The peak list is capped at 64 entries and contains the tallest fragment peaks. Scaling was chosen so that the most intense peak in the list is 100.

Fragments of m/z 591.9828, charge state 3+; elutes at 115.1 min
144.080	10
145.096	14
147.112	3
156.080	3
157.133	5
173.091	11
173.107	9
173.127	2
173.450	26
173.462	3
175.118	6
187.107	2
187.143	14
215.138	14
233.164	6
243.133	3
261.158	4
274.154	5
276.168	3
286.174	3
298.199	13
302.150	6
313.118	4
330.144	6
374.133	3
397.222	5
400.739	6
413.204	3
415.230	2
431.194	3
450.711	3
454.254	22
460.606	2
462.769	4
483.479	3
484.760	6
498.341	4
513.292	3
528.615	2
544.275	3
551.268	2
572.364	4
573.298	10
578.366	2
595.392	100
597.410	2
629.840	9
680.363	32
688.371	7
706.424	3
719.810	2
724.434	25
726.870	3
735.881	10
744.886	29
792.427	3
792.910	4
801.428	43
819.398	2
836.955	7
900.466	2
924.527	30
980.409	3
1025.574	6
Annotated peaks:
175.118 y1
572.364 y4
400.739 y6 2+
573.298 y9 2+
629.840 y10 2+
680.363 y11 2+
744.886 y12 2+
801.428 y13 2+
836.955 y14 2+
173.091 b2
286.174 b3
735.881 y12-H2O 2+
792.427 y13-H2O 2+
792.910 y13-NH3 2+
145.096 a2
Best match: TALETLTEDIDQIRR
Chance of being right: 0.99
Molecular formula: C74H128N22O28 | Theoretical neutral mass: 1772.9268 Da | Cleavages seen: 9 of 14 | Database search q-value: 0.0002 | Source protein: DNA-binding IclR family transcriptional regulator (ABID13_001521, A0ABV2FV36) | Location: 179-193

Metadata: Experimental condition: material: cell lysate; treatment: vehicle (DMSO); time: 4 h. The digesting enzyme was trypsin. Instrument of acquisition: Orbitrap Fusion.